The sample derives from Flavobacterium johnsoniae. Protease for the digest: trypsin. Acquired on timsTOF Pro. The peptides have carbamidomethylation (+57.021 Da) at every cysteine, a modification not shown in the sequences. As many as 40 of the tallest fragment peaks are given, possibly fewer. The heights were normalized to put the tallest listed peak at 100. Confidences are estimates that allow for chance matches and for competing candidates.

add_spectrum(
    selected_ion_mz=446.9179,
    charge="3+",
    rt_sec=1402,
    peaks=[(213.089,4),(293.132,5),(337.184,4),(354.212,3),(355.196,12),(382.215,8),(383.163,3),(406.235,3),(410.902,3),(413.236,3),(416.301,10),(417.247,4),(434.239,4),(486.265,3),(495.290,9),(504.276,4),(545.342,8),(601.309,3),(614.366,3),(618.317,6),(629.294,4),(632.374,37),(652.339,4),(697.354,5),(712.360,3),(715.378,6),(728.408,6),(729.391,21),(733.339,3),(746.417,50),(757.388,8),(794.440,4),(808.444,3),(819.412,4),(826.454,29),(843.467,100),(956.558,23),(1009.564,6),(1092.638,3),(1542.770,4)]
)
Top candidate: [Gln->pyro-Glu]-QTGILPNSELRK
Match probability: 99%
PTMs: cyclisation to pyroglutamate on the N-terminus
Molecular formula: C58H99N17O19
Error: +1.2 ppm
Explained intensity: 70%
Cleavages seen: 8 of 11
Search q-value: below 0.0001
Protein match: SusC-like TonB-dependent receptor (Fjoh_0403, A5FMY7)
Residues: 387-398
Measured neutral mass: 1337.732 Da
Assigned peaks:
- 416.301: y3
- 545.342: y4
- 632.374: y5
- 746.417: y6
- 843.467: y7
- 956.558: y8
- 614.366: y11²⁺
- 213.089: b2
- 728.408: y6-H2O
- 729.391: y6-NH3
- 826.454: y7-NH3
- 413.236: y7-H2O²⁺